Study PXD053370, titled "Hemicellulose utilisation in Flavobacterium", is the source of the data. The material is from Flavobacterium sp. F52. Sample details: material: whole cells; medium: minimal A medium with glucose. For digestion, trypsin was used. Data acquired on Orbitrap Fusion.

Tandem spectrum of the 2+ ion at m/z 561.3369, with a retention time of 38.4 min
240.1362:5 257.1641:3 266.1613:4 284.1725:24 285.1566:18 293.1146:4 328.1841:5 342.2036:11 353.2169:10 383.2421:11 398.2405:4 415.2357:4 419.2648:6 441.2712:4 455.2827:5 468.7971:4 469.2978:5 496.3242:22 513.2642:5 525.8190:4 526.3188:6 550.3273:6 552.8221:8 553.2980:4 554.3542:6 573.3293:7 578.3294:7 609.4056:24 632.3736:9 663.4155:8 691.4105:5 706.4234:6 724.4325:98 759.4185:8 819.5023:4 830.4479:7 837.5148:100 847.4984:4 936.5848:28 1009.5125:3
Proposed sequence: ANVLDILVHK, probability 99%
Elemental formula: C51H88N14O14
Mass error: -1.1 ppm
Share of listed intensity explained: 79%
Bonds covered: 8 of 9
Measured neutral mass: 1120.659 Da
Residues the ladder does not order: H9-K10
Peak identities: 257.1641 -> a3 | 266.1613 -> y2-H2O | 284.1725 -> y2 | 285.1566 -> b3 | 328.1841 -> internal VLD | 342.2036 -> internal LDI | 383.2421 -> y3 | 398.2405 -> b4 | 419.2648 -> y7++ | 441.2712 -> internal VLDI | 455.2827 -> internal LDIL | 468.7971 -> y8++ | 496.3242 -> y4 | 513.2642 -> b5 | 525.8190 -> y9++ | 552.8221 -> precursor-NH3++ | 609.4056 -> y5 | 706.4234 -> y6-H2O | 724.4325 -> y6 | 819.5023 -> y7-H2O | 837.5148 -> y7 | 936.5848 -> y8